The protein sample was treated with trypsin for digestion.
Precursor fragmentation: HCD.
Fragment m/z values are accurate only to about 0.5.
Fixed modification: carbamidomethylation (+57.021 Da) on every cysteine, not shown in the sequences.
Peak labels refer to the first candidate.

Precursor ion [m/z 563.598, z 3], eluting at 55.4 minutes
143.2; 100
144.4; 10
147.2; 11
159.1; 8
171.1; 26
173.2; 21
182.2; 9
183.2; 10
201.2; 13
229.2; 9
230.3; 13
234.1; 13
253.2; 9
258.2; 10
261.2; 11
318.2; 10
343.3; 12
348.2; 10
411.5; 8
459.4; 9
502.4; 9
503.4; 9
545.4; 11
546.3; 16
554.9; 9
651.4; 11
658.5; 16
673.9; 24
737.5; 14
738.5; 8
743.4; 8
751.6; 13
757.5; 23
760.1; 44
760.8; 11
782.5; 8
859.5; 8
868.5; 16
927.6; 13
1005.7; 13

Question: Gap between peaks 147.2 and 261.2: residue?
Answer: The two peaks differ by 114.0; this matches asparagine (N), residue mass 114.0.

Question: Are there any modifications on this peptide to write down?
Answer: None.

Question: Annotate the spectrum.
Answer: 143.2 a2, 760.1 y14 2+, 171.1 b2, 673.9 y12 2+, 868.5 y7, 737.5 y6, 1005.7 y8, 343.3 b4, 147.2 y1, 261.2 y2, 348.2 y3, 411.5 b9 2+, 738.5 y6 M+1

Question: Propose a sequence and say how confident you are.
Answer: GLGDGGNLHMFNQSNK
P(correct): 99%

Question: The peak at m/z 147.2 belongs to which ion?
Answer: m/z 147.2 represents y1, namely the last residue (K), charge 1+.

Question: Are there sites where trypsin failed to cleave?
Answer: None were missed.

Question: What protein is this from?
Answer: Probable ABC transporter-binding protein DR_1571 (DR_1571, Q9RU24), residues 491 to 506.